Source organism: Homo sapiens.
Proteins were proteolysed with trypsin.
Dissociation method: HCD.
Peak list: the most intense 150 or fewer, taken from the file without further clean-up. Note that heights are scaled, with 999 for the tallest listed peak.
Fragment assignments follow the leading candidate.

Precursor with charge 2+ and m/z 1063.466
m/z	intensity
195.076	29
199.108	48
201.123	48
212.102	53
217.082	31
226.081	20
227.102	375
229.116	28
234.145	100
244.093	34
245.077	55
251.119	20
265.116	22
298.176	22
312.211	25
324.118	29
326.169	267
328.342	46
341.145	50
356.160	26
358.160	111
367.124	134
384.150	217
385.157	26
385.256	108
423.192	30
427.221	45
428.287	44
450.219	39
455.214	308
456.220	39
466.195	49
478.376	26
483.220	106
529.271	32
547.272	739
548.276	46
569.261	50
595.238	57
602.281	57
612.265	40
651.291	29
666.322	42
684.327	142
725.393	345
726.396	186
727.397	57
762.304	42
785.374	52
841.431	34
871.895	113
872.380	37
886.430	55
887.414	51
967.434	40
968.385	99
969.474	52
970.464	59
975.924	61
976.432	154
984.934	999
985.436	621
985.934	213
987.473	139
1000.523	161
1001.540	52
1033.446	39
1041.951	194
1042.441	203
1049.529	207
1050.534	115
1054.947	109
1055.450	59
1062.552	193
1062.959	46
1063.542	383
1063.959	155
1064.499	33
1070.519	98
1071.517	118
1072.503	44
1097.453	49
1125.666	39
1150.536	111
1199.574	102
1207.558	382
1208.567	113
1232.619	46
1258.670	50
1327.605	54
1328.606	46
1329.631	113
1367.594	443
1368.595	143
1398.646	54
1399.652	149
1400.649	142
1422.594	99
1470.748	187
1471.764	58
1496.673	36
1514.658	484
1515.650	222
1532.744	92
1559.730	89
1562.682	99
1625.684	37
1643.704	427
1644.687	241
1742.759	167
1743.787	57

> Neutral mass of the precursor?
Subtract 1.00728 from the m/z and multiply the result by 2: 2124.917 Da.

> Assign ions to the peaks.
234.145 is y2; 450.219 is y4; 547.272 is y5; 684.327 is y6; 785.374 is y7; 886.430 is y8; 987.473 is y9; 1150.536 is y10; 1207.558 is y11; 1367.594 is y12; 1514.658 is y13; 1643.704 is y14; 1742.759 is y15; 871.895 is y15++; 984.934 is y17++; 384.150 is b3; 483.220 is b4; 612.265 is b5; 666.322 is y6-H2O; 969.474 is y9-H2O; 1625.684 is y14-H2O; 975.924 is y17-H2O++; 976.432 is y17-NH3++; 367.124 is b3-NH3; 466.195 is b4-NH3; 595.238 is b5-NH3; 356.160 is a3; 1054.947 is p-NH3++; 199.108 is internal PE-CO; 201.123 is internal EV-CO; 217.082 is internal SE; 227.102 is internal PE; 229.116 is internal EV; 265.116 is internal YT; 326.169 is internal PEV; 358.160 is internal EVE; 455.214 is internal PEVE; 602.281 is internal PEVEF; 385.157 is b3 13C; 456.220 is internal PEVE 13C; 548.276 is y5 13C; 985.436 is y17++ 13C; 985.934 is y17++ 13C2; 1055.450 is p-NH3++ 13C; 1208.567 is y11 13C; 1368.595 is y12 13C; 1515.650 is y13 13C

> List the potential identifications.
(carb)-NPEVEFC(cam)GYTTTHPSESK
Match probability: 0.99